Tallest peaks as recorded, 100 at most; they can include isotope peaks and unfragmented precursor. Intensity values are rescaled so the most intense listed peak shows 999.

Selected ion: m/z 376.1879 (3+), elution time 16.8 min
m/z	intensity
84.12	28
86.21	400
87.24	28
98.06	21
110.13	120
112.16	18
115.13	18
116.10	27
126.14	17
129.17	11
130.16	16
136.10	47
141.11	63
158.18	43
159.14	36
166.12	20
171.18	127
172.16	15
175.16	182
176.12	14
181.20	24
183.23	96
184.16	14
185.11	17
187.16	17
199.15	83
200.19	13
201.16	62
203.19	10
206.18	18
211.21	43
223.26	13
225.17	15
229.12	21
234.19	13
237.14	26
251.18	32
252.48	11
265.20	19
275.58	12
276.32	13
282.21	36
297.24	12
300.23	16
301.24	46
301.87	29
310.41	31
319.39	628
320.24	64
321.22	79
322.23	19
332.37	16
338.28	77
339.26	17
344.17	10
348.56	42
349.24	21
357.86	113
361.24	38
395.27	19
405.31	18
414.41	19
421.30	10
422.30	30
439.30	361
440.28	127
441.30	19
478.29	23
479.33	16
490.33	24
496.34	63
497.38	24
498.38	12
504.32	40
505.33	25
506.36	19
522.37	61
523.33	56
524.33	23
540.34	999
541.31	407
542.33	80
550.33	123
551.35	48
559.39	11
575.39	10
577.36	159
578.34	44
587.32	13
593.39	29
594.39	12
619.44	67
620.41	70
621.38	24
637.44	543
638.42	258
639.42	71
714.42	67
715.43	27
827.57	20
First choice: ADILHSEGER
Match confidence: 99%
Modifications: none; Elemental formula: C46H75N15O18; Precursor error: +0.4 ppm; Share of listed intensity explained: 41%; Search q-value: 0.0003
What each peak is:
86.21	immonium L/I
110.13	immonium H
158.18	y1-NH3
175.16	y1
282.21	b3-H2O
319.39	b6(2+)
357.86	y6(2+)
361.24	y3
490.33	y4
550.33	b5
551.35	b5 13C
577.36	y5
578.34	y5 13C
619.44	b6-H2O
637.44	b6
638.42	b6 13C
714.42	y6
715.43	y6 13C
827.57	y7

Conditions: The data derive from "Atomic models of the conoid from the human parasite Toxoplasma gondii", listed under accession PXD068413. Source species: Toxoplasma gondii. Proteins were digested with trypsin. The measurements were made on Orbitrap Eclipse. Fragment tolerance: 0.5 m/z.